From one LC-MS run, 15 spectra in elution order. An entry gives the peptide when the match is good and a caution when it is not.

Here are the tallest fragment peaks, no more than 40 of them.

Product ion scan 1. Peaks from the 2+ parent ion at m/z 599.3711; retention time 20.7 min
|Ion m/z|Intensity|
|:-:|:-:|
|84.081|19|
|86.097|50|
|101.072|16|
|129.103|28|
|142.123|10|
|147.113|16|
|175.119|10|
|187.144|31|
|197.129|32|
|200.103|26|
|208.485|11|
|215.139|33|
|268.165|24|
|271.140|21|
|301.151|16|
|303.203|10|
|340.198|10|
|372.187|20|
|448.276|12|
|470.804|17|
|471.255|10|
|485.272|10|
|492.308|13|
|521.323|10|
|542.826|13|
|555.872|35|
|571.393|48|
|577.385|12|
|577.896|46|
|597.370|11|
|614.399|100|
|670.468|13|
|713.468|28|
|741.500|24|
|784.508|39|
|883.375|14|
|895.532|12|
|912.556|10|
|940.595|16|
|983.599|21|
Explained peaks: imm(K-NH3) at 84.08 | imm(L/I) at 86.10 | imm(Q) at 101.07 | y1-H2O at 129.10 | y1 at 147.11 | a2 at 187.14 | b2-H2O at 197.13 | int. AQ at 200.10 | b2 at 215.14 | b3-H2O at 268.17 | int. AQA at 271.14 | int. TAQ at 301.15 | int. PAK[Carbamyl] at 340.20 | int. TAQA at 372.19 | y8-NH3²⁺ at 448.28 | b5 at 485.27 | y9²⁺ at 492.31 | y10²⁺ at 542.83 | y5-NH3 at 597.37 | y5 at 614.40 | y6 at 713.47 | y7 at 784.51 | y8-NH3 at 895.53 | y8 at 912.56 | y9 at 983.60
Candidates, best first:
#1 ITAQAVPAK[Carbamyl]KK	55%
#2 ITAQAVPAKK[Carbamyl]K	35%
The doubt is over which residue is modified.
Neutral mass: 1196.728 Da

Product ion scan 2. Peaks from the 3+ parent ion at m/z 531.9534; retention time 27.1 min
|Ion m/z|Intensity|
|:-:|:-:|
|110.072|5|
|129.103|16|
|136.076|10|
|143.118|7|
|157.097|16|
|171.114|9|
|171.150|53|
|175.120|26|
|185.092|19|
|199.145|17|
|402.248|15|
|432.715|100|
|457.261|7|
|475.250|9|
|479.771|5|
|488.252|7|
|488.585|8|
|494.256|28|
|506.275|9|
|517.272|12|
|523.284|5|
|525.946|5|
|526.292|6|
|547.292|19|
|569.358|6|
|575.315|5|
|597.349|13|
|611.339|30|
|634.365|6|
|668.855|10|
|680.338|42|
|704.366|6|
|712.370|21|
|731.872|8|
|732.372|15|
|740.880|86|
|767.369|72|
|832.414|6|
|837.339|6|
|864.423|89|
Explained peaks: imm(Y) at 136.08 | a2 at 143.12 | b2 at 171.11 | y1 at 175.12 | y11³⁺ at 475.25 | y12³⁺ at 494.26 | prec-H2O³⁺ at 525.95 | y8²⁺ at 547.29 | y9²⁺ at 611.34 | y10²⁺ at 668.86 | y11²⁺ at 712.37 | y12-H2O²⁺ at 731.87 | y12-NH3²⁺ at 732.37 | y12²⁺ at 740.88
Candidates, best first:
#1 IGSDKYND[Carbamidomethyl]RLSLR	65%
Neutral mass: 1592.838 Da

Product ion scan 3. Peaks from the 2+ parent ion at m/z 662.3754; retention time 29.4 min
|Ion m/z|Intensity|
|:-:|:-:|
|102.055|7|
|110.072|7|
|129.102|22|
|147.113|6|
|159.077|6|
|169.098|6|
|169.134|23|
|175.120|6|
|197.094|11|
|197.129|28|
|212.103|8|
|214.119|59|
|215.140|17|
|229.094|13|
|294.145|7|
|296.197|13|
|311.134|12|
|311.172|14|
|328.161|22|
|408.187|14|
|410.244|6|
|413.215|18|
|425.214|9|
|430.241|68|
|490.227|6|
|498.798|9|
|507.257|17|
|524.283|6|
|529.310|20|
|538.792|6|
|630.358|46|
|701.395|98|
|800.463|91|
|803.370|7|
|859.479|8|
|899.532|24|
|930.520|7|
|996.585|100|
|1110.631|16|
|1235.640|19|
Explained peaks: y1 at 175.12 | int. PGG at 212.10 | int. GGV at 214.12 | int. PGGV at 311.17 | b4 at 410.24 | b6-NH3 at 507.26 | b6 at 524.28 | y5 at 630.36 | y6 at 701.40 | y7 at 800.46
Candidates, best first:
#1 QALPGGVAID[Carbamidomethyl]IGR	35%
Neutral mass: 1322.736 Da

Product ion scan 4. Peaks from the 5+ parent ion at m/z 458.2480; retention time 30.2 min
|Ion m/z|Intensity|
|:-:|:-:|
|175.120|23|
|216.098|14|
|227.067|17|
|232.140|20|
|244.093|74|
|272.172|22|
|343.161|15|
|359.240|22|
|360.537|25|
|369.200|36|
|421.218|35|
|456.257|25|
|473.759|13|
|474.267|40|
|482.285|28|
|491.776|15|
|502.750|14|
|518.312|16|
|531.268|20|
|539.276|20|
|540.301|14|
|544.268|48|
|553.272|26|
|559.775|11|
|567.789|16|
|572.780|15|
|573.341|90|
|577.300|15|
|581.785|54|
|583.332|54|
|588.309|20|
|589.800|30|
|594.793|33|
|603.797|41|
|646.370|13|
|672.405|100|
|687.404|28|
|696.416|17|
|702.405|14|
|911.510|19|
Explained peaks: y1 at 175.12 | int. GGT at 216.10 | y2 at 232.14 | y11³⁺ at 360.54 | y3 at 369.20 | b7²⁺ at 421.22 | y9²⁺ at 456.26 | y4 at 482.29 | y10²⁺ at 491.78 | b8²⁺ at 502.75 | y11²⁺ at 540.30 | b9-H2O²⁺ at 544.27 | b9²⁺ at 553.27 | y5 at 583.33 | b10-H2O²⁺ at 594.79 | b10²⁺ at 603.80 | y6 at 696.42 | y9 at 911.51
Candidates, best first:
#1 RLNADRDYTTPAGGTLTLHGR picked at isotope +2	90%
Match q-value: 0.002; Protein match: Malate synthase G (glcB, A0AAW3NCS4); Neutral mass: 2286.204 Da (M+2 peak); Order not shown by the fragments: R1-D7, G13-T15

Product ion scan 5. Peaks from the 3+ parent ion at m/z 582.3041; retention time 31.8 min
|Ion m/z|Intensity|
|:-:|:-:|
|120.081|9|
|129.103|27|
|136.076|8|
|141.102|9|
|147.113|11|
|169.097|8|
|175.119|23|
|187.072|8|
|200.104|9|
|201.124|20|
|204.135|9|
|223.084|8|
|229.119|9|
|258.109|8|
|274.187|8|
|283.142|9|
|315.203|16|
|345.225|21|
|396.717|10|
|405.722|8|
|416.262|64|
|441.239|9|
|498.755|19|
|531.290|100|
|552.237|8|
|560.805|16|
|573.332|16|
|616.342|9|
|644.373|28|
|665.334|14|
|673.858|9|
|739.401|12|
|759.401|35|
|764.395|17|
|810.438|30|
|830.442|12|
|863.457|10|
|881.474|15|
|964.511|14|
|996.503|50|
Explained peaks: y1 at 175.12 | int. AD at 187.07 | int. DL-CO at 201.12 | int. DL at 229.12 | int. AAD at 258.11 | y2 at 274.19 | y3 at 345.23 | y4 at 416.26 | y5 at 531.29 | y6 at 644.37 | y7 at 759.40 | y8 at 830.44
Candidates, best first:
#1 [Carbamidomethyl]-TKMPDLTAADLDAAVR	45%
#2 TKMPD[Carbamidomethyl]LTAADLDAAVR	15%
#3 TKM[Carbamidomethyl]PDLTAADLDAAVR	5%
The doubt is over which residue is modified.
Neutral mass: 1743.890 Da

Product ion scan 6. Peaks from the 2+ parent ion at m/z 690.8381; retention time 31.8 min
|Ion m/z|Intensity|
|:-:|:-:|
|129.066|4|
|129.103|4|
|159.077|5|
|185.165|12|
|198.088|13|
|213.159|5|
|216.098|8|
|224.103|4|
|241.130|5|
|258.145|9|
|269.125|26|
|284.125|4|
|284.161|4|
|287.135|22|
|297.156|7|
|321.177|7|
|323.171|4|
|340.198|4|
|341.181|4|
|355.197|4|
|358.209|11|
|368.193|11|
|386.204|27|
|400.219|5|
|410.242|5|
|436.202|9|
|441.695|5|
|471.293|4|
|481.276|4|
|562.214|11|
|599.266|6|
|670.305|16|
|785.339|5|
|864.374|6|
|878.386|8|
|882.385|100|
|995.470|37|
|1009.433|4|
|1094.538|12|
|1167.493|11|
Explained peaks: a2 at 185.17 | b2 at 213.16 | y5-NH3 at 562.21 | y8 at 878.39 | y9 at 1009.43 | y11 at 1167.49
Candidates, best first:
#1 VIGTMGEIDDSSR picked at isotope +1	45%
Neutral mass: 1379.662 Da (M+1 peak)

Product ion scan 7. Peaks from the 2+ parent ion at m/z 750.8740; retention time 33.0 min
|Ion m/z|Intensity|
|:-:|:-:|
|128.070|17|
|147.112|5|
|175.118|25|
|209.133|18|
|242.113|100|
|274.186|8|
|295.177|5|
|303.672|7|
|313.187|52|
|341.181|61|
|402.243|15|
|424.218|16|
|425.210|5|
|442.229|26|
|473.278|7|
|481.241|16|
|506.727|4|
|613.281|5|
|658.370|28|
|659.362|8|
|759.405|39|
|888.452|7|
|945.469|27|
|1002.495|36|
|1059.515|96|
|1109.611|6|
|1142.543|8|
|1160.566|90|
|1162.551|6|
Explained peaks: b1 at 128.07 | y1 at 175.12 | b2 at 242.11 | y2 at 274.19 | a3 at 313.19 | b3 at 341.18 | y4 at 402.24 | b4-H2O at 424.22 | b4 at 442.23 | y5 at 473.28 | b5-H2O at 481.24 | y7 at 658.37 | y8 at 759.41 | y9 at 888.45 | y10 at 945.47 | y11 at 1002.50 | y12 at 1059.52 | y13-H2O at 1142.54 | y13 at 1160.57
Candidates, best first:
#1 [Formyl]-VNVTGGGETGQAGAVR	90%
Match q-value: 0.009; Protein match: Small ribosomal subunit protein uS9 (rpsI, A0A124ZDS9); Neutral mass: 1499.733 Da; Order not shown by the fragments: G10-Q11, G13-A14

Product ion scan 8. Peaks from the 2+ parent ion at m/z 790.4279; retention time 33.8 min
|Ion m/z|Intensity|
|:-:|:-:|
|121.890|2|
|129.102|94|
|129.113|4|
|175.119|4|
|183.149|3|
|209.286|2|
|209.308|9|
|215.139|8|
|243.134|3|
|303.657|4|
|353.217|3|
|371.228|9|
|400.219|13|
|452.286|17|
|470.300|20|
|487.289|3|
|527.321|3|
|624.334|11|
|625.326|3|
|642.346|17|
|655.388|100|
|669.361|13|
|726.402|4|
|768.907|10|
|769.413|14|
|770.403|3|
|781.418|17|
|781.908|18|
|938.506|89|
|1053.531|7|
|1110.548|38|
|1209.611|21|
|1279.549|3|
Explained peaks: a2 at 215.14 | b2 at 243.13 | b3-H2O at 353.22 | b3 at 371.23 | int. KVGD at 400.22 | b4-H2O at 452.29 | b4 at 470.30 | b5 at 527.32 | b6-H2O at 624.33 | b6-NH3 at 625.33 | b6 at 642.35 | y6 at 655.39 | y13²⁺ at 669.36 | y7 at 770.40 | prec-H2O²⁺ at 781.42 | prec-NH3²⁺ at 781.91 | y9 at 938.51 | y10 at 1053.53 | y11 at 1110.55 | y12 at 1209.61
Candidates, best first:
#1 ELKVGDPADPAQVAR[Methyl]	20%
#2 ELKVGDPAD[Methyl]PAQVAR	5%
The doubt is over which residue is modified.
Neutral mass: 1578.841 Da

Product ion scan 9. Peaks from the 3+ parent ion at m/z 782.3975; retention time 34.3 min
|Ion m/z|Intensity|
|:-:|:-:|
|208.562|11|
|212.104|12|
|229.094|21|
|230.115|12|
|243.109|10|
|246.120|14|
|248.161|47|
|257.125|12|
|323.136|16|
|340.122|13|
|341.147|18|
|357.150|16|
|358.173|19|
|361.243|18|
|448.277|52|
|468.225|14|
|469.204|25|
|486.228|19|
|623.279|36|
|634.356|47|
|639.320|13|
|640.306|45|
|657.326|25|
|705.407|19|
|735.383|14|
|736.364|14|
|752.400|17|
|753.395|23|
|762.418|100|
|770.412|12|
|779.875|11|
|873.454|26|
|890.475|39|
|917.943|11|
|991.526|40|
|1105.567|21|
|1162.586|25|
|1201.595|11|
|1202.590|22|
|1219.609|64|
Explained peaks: b2-H2O at 212.10 | int. GGN at 229.09 | b2 at 230.12 | int. NQ at 243.11 | y2 at 248.16 | int. QQ at 257.13 | b3-NH3 at 341.15 | int. GGNQ at 357.15 | b3 at 358.17 | y3 at 361.24 | y4 at 448.28 | b4-H2O at 468.23 | b4-NH3 at 469.20 | b4 at 486.23 | y5 at 634.36 | b5-H2O at 639.32 | b5-NH3 at 640.31 | b5 at 657.33 | b6-H2O at 752.40 | b6-NH3 at 753.40 | y7 at 762.42 | b6 at 770.41 | y16-NH3²⁺ at 779.88 | y8-NH3 at 873.45 | y8 at 890.48 | y9 at 991.53 | y10 at 1105.57 | y11 at 1162.59 | y12-H2O at 1201.60 | y12-NH3 at 1202.59 | y12 at 1219.61
Candidates, best first:
#1 QTQQK[Carbamyl]IGGNQGGNTQGAWSLTK	90%
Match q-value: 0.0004; Neutral mass: 2344.171 Da; Order not shown by the fragments: Q1-T2, G7-Q10, G16-A17, T21-K22

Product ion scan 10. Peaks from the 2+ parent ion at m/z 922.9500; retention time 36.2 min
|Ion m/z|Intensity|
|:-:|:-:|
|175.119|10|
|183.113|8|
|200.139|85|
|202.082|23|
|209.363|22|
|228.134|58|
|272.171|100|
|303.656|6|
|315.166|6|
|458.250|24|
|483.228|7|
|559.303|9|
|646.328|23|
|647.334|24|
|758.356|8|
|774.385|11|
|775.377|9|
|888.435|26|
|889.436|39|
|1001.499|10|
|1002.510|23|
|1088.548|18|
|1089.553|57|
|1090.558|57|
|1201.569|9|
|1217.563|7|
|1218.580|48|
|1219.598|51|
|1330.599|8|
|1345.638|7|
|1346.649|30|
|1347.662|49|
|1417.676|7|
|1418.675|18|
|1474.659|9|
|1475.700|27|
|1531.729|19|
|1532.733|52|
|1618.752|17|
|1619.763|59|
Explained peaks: y1 at 175.12 | a2 at 200.14 | int. SGG at 202.08 | b2 at 228.13 | y2 at 272.17 | b3 at 315.17 | y3 at 458.25 | y4 at 559.30 | y5 at 646.33 | y6 at 774.39 | y7 at 888.44 | y8 at 1001.50 | y9 at 1088.55 | y11 at 1345.64
Candidates, best first:
#1 NLSGGAQ[Deamidated]QSLNQSTWPR	50%
#2 NLSGGAQQ[Deamidated]SLNQSTWPR	40%
Neutral mass: 1843.885 Da

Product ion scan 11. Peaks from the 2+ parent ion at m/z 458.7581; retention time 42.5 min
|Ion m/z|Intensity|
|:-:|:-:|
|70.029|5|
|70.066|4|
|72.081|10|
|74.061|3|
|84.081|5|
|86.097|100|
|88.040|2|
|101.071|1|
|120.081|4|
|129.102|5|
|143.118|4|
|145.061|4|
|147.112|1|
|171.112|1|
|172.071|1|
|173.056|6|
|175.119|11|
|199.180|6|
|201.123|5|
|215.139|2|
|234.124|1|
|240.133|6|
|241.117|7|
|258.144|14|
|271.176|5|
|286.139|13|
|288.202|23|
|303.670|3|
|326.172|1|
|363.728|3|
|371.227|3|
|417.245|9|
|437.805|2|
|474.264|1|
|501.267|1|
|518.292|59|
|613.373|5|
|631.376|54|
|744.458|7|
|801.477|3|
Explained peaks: imm(T) at 74.06 | imm(L/I) at 86.10 | a1 at 88.04 | int. GL-CO at 143.12 | a2 at 145.06 | int. GL at 171.11 | b2 at 173.06 | y1 at 175.12 | int. LT at 215.14 | a3 at 258.14 | y2-NH3 at 271.18 | b3 at 286.14 | y2 at 288.20 | y6-H2O²⁺ at 363.73 | y3 at 417.25 | y4-NH3 at 501.27 | y4 at 518.29 | y5 at 631.38 | y6 at 744.46 | y7 at 801.48
Candidates, best first:
#1 N[Deamidated]GLLTELR	99%
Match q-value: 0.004; Neutral mass: 915.502 Da; Order not shown by the fragments: none

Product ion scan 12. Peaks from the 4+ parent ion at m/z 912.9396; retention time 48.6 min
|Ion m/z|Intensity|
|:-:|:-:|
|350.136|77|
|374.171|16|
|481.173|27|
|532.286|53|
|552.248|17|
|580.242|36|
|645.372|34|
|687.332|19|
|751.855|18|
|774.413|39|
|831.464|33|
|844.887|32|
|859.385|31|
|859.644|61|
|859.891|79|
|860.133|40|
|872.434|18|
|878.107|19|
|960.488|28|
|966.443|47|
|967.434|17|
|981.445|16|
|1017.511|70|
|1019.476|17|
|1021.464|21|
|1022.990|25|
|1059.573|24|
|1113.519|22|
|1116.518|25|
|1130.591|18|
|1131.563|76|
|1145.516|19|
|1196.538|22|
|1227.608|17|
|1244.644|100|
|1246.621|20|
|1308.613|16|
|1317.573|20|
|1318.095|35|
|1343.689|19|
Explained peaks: y28⁴⁺ at 859.39 | y28⁴⁺+i at 859.64 | y28⁴⁺+2i at 859.89 | y16²⁺ at 966.44 | b24³⁺ at 967.43 | y17²⁺ at 1022.99 | y28³⁺ at 1145.52 | y21²⁺ at 1317.57
Candidates, best first:
#1 VLPFENEAINEC[Carbamidomethyl]WISDKDRFSYEGLNSEER picked at isotope +2	45%
#2 VLPFEN[Deamidated]EAINEC[Carbamidomethyl]WISDKDRFSYEGLNSEER picked at isotope +1	5%
Deamidation and a 13C precursor both add about 1 Da.
Neutral mass: 3647.729 Da (M+2 peak)

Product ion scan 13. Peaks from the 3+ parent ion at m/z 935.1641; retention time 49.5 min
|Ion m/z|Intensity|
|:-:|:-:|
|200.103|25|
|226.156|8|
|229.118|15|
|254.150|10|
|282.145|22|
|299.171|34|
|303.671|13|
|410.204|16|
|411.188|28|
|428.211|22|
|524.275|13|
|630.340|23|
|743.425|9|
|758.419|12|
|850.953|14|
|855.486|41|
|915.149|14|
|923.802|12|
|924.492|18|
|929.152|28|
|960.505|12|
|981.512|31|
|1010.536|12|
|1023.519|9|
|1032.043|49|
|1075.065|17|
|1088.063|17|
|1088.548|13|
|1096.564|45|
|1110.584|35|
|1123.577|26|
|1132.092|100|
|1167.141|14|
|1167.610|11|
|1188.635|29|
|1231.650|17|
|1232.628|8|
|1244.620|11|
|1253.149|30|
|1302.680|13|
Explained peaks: b2 at 200.10 | int. VE at 229.12 | b3-NH3 at 282.15 | b3 at 299.17 | b4-H2O at 410.20 | b4-NH3 at 411.19 | b4 at 428.21 | b5-NH3 at 524.28 | y16²⁺ at 758.42 | y18²⁺ at 850.95 | y19²⁺ at 924.49 | prec-H2O³⁺ at 929.15 | y20²⁺ at 981.51 | y21-NH3²⁺ at 1023.52 | y21²⁺ at 1032.04 | y22-NH3²⁺ at 1088.06 | y22²⁺ at 1096.56 | y23-NH3²⁺ at 1123.58 | y23²⁺ at 1132.09 | y24²⁺ at 1188.64 | y25-NH3²⁺ at 1244.62 | y25²⁺ at 1253.15 | y26²⁺ at 1302.68
Candidates, best first:
#1 QAVEIAETNFNAAAAVATK[Carbamyl]AASAAASRR	40%
Neutral mass: 2802.470 Da

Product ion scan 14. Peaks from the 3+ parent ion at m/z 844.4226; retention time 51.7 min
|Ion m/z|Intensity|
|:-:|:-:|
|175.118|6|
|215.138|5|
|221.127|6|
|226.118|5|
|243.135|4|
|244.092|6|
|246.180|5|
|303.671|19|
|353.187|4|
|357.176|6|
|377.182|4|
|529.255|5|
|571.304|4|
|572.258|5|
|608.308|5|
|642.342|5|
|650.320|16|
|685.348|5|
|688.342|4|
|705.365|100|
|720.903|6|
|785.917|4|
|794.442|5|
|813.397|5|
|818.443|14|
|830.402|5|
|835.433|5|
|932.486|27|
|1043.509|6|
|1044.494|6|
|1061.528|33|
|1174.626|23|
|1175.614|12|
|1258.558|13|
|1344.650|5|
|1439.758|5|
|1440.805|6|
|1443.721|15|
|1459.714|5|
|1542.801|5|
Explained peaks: y1 at 175.12 | b2-NH3 at 226.12 | int. EN at 244.09 | y6²⁺ at 353.19 | int. IEN at 357.18 | b5 at 572.26 | y5 at 608.31 | b6 at 685.35 | y6-NH3 at 688.34 | y6 at 705.37 | b7 at 813.40 | y7 at 818.44 | y8 at 932.49 | y9-H2O at 1043.51 | y9-NH3 at 1044.49 | y9 at 1061.53 | y10 at 1174.63 | b11 at 1258.56 | y13 at 1459.71
Candidates, best first:
#1 AK[Carbamyl]DDVIQMQGEVIENLPNATFR	50%
#2 [Carbamyl]-AKDDVIQMQGEVIENLPNATFR	30%
The doubt is over which residue is modified.
Protein match: Translation initiation factor IF-1 (infA, A0A081V0W5); Neutral mass: 2530.246 Da

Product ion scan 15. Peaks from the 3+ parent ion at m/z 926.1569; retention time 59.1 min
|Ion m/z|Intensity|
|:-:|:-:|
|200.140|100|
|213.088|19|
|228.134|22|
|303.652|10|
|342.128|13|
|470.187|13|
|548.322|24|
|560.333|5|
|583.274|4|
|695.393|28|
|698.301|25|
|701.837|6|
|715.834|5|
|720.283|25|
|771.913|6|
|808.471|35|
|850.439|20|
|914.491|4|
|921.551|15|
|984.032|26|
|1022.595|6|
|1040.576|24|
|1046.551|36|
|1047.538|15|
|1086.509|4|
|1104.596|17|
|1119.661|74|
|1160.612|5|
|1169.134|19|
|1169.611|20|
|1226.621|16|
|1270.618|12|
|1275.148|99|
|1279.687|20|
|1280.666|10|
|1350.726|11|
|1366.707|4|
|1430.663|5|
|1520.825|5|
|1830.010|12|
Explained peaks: a2 at 200.14 | int. PD at 213.09 | b2 at 228.13 | int. PDE at 342.13 | int. PDEQ at 470.19 | y4 at 548.32 | y9²⁺ at 560.33 | int. PDEQL at 583.27 | y5 at 695.39 | int. PDEQLD[Cation:Na] at 720.28 | y6 at 808.47 | y22³⁺ at 850.44 | y7 at 921.55 | y17²⁺ at 984.03 | y8 at 1022.60 | y18²⁺ at 1040.58 | y19²⁺ at 1104.60 | y9 at 1119.66 | y20-NH3²⁺ at 1160.61 | y20²⁺ at 1169.13 | y21²⁺ at 1226.62 | y22²⁺ at 1275.15 | y10 at 1279.69 | y11 at 1350.73 | y13 at 1520.83 | y16 at 1830.01
Candidates, best first:
#1 NIPDEQLDPLVGIAC[Carbamidomethyl]PTILFPYLR, carrying a sodium ion in place of a proton (+21.982 Da) at an undetermined site	90%
Neutral mass: 2775.449 Da

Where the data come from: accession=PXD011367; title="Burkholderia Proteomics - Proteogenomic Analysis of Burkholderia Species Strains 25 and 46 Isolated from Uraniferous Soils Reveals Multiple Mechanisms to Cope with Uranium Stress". Sampled organism(s): Burkholderia sp. H5.7(2011). The peptides result from digestion with trypsin. Acquisition was done on Q Exactive.